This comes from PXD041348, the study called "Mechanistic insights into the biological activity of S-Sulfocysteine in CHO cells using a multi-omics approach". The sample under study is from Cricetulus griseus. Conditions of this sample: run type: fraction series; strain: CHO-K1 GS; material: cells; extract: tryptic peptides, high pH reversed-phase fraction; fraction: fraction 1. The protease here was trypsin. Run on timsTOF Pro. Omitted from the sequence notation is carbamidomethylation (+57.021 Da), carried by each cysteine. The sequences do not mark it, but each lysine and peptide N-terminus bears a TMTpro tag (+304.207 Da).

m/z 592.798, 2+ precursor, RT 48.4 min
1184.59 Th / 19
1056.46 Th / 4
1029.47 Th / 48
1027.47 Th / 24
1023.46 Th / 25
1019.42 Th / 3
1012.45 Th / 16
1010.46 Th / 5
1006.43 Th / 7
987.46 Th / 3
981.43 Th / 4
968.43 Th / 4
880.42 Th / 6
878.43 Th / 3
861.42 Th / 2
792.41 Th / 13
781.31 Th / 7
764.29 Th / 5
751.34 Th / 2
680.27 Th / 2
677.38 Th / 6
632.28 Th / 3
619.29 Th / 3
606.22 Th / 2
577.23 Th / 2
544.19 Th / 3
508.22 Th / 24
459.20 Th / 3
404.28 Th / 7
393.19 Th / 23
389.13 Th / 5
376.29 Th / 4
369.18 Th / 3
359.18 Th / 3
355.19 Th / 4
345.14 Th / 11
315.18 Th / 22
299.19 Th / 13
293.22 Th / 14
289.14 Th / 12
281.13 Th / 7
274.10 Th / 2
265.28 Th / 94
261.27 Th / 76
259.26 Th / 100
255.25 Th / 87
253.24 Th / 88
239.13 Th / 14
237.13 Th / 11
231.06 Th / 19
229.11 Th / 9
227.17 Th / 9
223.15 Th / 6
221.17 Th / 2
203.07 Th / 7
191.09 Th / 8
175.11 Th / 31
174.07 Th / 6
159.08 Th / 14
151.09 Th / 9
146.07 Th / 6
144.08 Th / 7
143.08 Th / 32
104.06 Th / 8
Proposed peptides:
- VTGDDSMR (confidence 90%)
Calculated monoisotopic mass: 1183.5828 Da
Bonds covered: 5 of 7
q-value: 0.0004
Neutral mass: 1183.581 Da
Fragment ions: 104.06 M immonium; 376.29 a1; 393.19 y3; 404.28 b1; 508.22 y4; 606.22 y5-NH3; 677.38 b4; 680.27 y6; 764.29 y7-NH3; 781.31 y7; 792.41 b5; 861.42 b6-H2O; 1010.46 b7; 1184.59 prec